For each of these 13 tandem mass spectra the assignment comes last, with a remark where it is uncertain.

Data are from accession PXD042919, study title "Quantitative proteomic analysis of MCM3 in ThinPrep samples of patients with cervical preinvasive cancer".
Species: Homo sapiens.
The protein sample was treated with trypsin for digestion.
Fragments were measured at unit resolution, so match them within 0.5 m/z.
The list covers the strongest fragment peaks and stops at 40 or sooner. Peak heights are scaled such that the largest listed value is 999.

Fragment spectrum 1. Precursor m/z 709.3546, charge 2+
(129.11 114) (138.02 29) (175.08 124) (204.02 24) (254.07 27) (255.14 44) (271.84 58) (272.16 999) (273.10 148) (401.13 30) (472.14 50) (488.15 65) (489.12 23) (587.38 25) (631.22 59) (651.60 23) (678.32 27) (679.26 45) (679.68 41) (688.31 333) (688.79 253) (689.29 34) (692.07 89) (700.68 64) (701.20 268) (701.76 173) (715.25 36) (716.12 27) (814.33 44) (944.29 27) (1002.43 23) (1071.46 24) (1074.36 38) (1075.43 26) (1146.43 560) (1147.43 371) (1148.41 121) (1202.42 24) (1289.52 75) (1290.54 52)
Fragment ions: y1 +R = 175.08 | y4 +GQQ = 488.15 | y5 +V = 587.38 | y6 +Q = 715.25 | y8++ +EV = 472.14 | y11 +GSD = 1202.42 | y12 +S = 1289.52 | b3 +KSG = 273.10 | b3-H2O = 255.14 | parent-NH3++ = 701.20 | y4 isotope = 489.12 | y12 isotope = 1290.54
Rank 1: KSGSDEVQVGQQR (0.90)

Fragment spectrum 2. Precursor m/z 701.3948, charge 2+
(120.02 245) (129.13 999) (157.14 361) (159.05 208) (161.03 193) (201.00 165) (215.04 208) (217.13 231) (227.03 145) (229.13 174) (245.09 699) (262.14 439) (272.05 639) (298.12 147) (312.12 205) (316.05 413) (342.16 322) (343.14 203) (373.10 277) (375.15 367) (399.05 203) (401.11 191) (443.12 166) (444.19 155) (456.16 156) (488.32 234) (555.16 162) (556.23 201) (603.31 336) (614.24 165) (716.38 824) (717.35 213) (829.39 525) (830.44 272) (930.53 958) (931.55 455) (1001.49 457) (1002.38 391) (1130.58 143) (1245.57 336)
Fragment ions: no ion series assigned
Rank 1: no reliable match

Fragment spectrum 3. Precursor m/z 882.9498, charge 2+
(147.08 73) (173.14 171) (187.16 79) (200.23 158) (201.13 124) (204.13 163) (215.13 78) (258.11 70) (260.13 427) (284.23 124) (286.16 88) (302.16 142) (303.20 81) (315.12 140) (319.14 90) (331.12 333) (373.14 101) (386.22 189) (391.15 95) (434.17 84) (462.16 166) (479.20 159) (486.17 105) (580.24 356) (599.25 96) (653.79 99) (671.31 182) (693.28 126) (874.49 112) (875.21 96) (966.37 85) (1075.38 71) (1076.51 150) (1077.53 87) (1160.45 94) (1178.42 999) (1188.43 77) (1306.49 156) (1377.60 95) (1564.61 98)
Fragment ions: y1 +K = 147.08 | y9 = 1076.51 | y13 = 1564.61 | b3 +TVT = 302.16 | y2-NH3 = 258.11 | b3-H2O = 284.23 | b6-H2O = 671.31 | a2 = 173.14 | y9 isotope = 1077.53
Rank 1: TVTINC[Carbamidomethyl]PFKTE[Methyl]NAQK (0.30)

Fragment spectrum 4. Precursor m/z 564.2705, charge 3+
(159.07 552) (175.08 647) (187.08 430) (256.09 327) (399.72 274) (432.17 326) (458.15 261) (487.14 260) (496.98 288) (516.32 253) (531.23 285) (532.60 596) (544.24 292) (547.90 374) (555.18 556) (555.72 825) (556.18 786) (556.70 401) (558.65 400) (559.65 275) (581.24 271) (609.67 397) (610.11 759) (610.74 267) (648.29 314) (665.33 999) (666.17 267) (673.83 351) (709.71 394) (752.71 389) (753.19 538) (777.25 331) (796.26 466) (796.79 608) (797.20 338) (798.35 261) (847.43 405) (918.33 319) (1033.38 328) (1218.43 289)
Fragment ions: y1 +R = 175.08 | y3 +EK = 432.17 | y5 +SE = 648.29 | y7 +AQ = 847.43 | y8 +A = 918.33 | y9 +D = 1033.38 | y10++ +Q = 581.24 | y11 +G = 1218.43 | y11++ = 610.11 | y12++ +Q = 673.83 | y13++ +A = 709.71 | y14++ +S = 753.19 | y15++ +S = 796.79 | y15+++ = 531.23 | b2 +VS = 187.08 | b10++ = 458.15 | y4-NH3 = 544.24 | b3-H2O = 256.09 | a2 = 159.07
Rank 1: VSSAQGQDAAQSEEKR (0.99)

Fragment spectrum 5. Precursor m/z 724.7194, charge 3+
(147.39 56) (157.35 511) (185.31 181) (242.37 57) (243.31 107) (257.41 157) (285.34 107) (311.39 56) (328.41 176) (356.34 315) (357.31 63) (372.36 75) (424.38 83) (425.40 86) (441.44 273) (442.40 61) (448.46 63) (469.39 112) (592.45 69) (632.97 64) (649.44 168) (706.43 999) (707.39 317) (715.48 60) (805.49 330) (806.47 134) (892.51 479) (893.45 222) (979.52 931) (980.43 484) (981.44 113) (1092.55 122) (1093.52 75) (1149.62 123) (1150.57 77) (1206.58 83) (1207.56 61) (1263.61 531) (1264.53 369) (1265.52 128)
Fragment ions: no ion series assigned
Rank 1: unidentified

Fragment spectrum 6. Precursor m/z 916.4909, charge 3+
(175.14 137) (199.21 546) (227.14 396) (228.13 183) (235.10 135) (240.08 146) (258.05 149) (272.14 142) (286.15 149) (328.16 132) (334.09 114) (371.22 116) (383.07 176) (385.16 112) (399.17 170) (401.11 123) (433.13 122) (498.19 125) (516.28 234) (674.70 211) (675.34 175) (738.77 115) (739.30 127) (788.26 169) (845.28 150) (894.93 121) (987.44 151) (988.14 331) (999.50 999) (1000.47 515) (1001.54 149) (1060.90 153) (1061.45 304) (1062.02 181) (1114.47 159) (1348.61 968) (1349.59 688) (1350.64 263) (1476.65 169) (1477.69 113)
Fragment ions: y1 +R = 175.14 | y4 +EVL = 516.28 | y9 = 999.50 | y10 +D = 1114.47 | y12 +PH = 1348.61 | y12++ = 674.70 | y13 +K = 1476.65 | y13++ = 738.77 | y14++ +V = 788.26 | y16++ +VI = 894.93 | y18++ +AD = 987.44 | y19++ +F = 1061.45 | b2 +LL = 227.14 | b4 +E[Methyl]Q = 498.19 | b7 +EFA = 845.28 | a2 = 199.21 | y9 isotope = 1000.47 | y12 isotope = 1349.59 | y13 isotope = 1477.69
Rank 1: LLE[Methyl]QEFADVIVKPHDPATVDEVLR (0.65) / LLEQE[Methyl]FADVIVKPHDPATVDEVLR (0.25)
The site of the modification is ambiguous.

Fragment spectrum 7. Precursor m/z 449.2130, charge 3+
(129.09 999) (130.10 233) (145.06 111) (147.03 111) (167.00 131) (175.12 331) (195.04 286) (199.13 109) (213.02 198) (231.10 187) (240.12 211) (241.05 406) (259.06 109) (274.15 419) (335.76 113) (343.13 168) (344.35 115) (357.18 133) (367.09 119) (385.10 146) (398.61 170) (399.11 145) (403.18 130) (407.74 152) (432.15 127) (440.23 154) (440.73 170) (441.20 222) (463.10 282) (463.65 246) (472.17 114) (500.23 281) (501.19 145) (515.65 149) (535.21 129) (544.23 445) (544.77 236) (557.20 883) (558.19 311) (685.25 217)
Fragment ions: y1 +R = 175.12 | y2 +V = 274.15 | y4 +PE = 500.23 | y5 +G = 557.20 | y6 +K = 685.25 | y6++ = 343.13 | y7++ +E = 407.74 | y9++ +SE = 515.65 | y10++ +G = 544.23 | b2 +EE = 259.06 | b2-H2O = 241.05 | a2 = 231.10 | b4-H2O or y3-H2O = 385.10 | y3 or b4 = 403.18 | b9++ or y8++ = 472.17 | y5 isotope = 558.19
Rank 1: EEGSEEKGPEVR (0.99)

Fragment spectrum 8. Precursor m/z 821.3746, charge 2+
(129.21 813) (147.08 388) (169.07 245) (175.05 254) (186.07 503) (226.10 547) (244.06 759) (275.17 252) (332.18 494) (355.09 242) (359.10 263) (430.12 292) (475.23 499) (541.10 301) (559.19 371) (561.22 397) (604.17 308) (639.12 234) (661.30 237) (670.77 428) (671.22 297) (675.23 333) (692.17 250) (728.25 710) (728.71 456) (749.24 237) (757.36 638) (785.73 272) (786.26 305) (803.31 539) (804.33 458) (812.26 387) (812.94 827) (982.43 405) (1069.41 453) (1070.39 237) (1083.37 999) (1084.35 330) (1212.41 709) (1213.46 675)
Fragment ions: y1 +K = 147.08 | y2 +K = 275.17 | y3 +G = 332.18 | y4 +E[Methyl] = 475.23 | y5 +E = 604.17 | y6 +A = 675.23 | y8 +C[Carbamidomethyl]F = 982.43 | y9 +T = 1083.37 | y10 +E = 1212.41 | y11++ +K = 670.77 | y12++ +D = 728.25 | y13++ +D = 785.73 | b4 = 430.12 | b5 +E = 559.19 | b2-H2O = 169.07 | b5-H2O = 541.10 | parent-H2O++ = 812.26 | y9 isotope = 1084.35 | y10 isotope = 1213.46
Rank 1: ADDKETC[Carbamidomethyl]FAEE[Methyl]GKK (0.85) / ADDKETC[Carbamidomethyl]FAE[Methyl]EGKK (0.05)
The site of the modification is ambiguous.

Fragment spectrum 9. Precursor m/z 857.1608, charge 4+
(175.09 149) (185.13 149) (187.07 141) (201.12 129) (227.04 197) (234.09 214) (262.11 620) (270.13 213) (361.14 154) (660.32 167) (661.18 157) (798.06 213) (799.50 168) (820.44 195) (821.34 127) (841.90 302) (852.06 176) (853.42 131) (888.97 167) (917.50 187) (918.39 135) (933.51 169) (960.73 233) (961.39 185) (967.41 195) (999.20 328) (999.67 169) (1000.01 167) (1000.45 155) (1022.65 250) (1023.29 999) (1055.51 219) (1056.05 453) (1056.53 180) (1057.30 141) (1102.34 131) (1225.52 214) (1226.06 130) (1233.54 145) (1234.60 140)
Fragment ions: y1 +R = 175.09 | y6 = 660.32 | y7 +C[Carbamidomethyl] = 820.44 | y8 +L = 933.51 | y14++ = 798.06 | y21++ = 1225.52 | y25+++ = 960.73 | y26+++ +D = 999.20 | b2 +TC[Carbamidomethyl] = 262.11 | b3 +V = 361.14 | b18++ = 1023.29 | y2-H2O = 270.13 | a2 = 234.09 | y11 or b11-H2O = 1233.54 | y7 isotope = 821.34
Rank 1: TC[Carbamidomethyl]VADESAE[Methyl]NC[Carbamidomethyl]DKSLHTLFGDKLC[Carbamidomethyl]TVATLR (0.15) / TC[Carbamidomethyl]VADE[Methyl]SAENC[Carbamidomethyl]DKSLHTLFGDKLC[Carbamidomethyl]TVATLR (0.15) / TC[Carbamidomethyl]VAD[Methyl]ESAENC[Carbamidomethyl]DKSLHTLFGDKLC[Carbamidomethyl]TVATLR (0.05)
The site of the modification is ambiguous.

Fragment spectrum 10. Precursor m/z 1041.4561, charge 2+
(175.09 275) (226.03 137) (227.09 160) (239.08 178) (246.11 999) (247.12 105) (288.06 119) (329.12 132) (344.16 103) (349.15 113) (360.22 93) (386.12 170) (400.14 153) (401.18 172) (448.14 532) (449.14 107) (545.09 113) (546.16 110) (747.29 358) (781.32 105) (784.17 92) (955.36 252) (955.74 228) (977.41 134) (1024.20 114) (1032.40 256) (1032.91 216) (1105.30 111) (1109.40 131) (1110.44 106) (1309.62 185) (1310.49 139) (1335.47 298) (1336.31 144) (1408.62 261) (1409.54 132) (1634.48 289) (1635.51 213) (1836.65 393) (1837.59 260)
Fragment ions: no ion series assigned
Rank 1: no reliable match

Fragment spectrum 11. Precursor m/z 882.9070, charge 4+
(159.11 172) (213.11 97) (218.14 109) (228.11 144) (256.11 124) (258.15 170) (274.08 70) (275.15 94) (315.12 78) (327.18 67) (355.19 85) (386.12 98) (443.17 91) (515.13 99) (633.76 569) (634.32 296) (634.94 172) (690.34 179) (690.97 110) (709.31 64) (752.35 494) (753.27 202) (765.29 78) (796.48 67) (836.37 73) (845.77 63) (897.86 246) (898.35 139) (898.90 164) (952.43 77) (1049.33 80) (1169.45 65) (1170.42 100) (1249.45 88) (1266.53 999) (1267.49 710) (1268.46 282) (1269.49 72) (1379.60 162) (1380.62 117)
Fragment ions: no ion series assigned
Rank 1: no reliable match

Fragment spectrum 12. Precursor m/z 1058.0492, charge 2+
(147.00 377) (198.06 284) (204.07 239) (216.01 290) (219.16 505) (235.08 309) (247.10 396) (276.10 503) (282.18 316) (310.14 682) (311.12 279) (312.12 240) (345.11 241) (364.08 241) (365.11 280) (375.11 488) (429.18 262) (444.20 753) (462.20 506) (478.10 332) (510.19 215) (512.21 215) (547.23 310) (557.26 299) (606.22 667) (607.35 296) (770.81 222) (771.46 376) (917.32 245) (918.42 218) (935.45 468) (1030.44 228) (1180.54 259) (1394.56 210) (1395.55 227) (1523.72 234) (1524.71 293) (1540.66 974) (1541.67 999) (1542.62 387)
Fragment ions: y1 +Q = 147.00 | y2 +Y = 310.14 | y8 = 935.45 | y13 = 1540.66 | y13++ = 770.81 | b2 +VF = 247.10 | b3 +Q = 375.11 | b4 +S = 462.20 | b10 = 1180.54 | y5-H2O = 606.22 | y13-NH3 = 1523.72 | b4-H2O = 444.20 | b5-H2O = 557.26 | a2 = 219.16 | a5 = 547.23 | y5-H2O isotope = 607.35 | y13 isotope = 1541.67
Rank 1: VFQSLPHENKPLTLSNYQ (0.90)

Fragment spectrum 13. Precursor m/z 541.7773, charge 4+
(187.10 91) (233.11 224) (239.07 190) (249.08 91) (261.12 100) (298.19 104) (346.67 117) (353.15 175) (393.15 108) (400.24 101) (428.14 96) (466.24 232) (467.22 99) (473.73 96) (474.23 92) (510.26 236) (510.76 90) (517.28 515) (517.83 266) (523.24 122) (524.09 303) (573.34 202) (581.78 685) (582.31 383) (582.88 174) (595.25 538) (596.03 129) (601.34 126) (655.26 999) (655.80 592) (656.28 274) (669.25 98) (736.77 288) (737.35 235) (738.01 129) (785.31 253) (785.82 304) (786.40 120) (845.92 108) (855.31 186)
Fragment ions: y6++ = 400.24 | y7++ +F = 473.73 | y8++ +S = 517.28 | y9++ +E = 581.78 | y10++ +F = 655.26 | y11++ +Y = 736.77 | y12++ +P = 785.82 | y12+++ = 524.09 | b2 +TH = 239.07 | b3 +N = 353.15 | b4 +L = 466.24 | b5 +E = 595.25 | b5++ = 298.19 | b6++ +P = 346.67 | b7 +Y = 855.31 | b7++ = 428.14 | b4 isotope = 467.22
Rank 1: THNLEPYFESFINNLR[Methyl]R (0.70) / THNLEPYFESFINNLRR[Methyl] (0.05)
The site of the modification is ambiguous.